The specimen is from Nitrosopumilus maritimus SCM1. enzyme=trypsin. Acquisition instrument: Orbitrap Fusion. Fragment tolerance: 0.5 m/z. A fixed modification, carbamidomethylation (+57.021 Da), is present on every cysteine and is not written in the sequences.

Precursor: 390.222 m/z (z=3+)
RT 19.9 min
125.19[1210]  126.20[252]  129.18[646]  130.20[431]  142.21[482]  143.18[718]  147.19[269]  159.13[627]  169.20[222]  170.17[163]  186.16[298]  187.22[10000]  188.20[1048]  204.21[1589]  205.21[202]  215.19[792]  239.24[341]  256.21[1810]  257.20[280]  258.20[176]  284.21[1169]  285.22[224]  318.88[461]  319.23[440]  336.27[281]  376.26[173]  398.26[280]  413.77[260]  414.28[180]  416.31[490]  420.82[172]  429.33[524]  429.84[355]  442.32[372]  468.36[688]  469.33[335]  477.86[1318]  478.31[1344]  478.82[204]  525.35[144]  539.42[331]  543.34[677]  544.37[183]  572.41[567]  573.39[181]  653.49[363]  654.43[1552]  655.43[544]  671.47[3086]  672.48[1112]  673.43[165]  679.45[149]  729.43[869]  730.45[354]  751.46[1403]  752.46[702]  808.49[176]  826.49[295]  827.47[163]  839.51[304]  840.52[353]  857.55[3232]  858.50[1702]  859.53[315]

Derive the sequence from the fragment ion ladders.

The precursor, m/z 390.222 with charge state 3+, has neutral mass 1167.644 Da.

We read the y series from the C-terminus, starting from water plus a proton (19.018):
y1 147.19: +128.17 = K/Q
y2 204.21: +57.02 = G
y3 319.23: +115.02 = D
y4 416.31: +97.08 = P
y5 572.41: +156.10 = R
y6 671.47: +99.06 = V
y7 857.55: +186.08 = W
Step from the final y ion to the whole peptide (MH+): 311.10 = an unread stretch

What the steps support is [311.10]WVRPDG(K/Q); they leave the rest open.

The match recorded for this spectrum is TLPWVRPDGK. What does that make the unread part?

TLP weighs 311.185, for the gap of 311.10.
Its calculated mass is 1167.640 Da, and the precursor gives 1167.644.

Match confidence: 0.99
Annotation: [(187.22, "a2"), (857.55, "y7"), (671.47, "y6"), (858.50, "y7 M+1"), (204.21, "y2"), (654.43, "y6-NH3"), (477.86, "y8 2+"), (284.21, "a3"), (672.48, "y6 M+1"), (215.19, "b2"), (129.18, "y1-H2O"), (159.13, "immonium W"), (572.41, "y5"), (655.43, "y6-NH3 M+1"), (429.33, "y7 2+"), (416.31, "y4"), (319.23, "y3"), (653.49, "y6-H2O"), (840.52, "y7-NH3"), (839.51, "y7-H2O"), (336.27, "y6 2+"), (398.26, "y4-H2O"), (147.19, "y1"), (573.39, "y5 M+1")]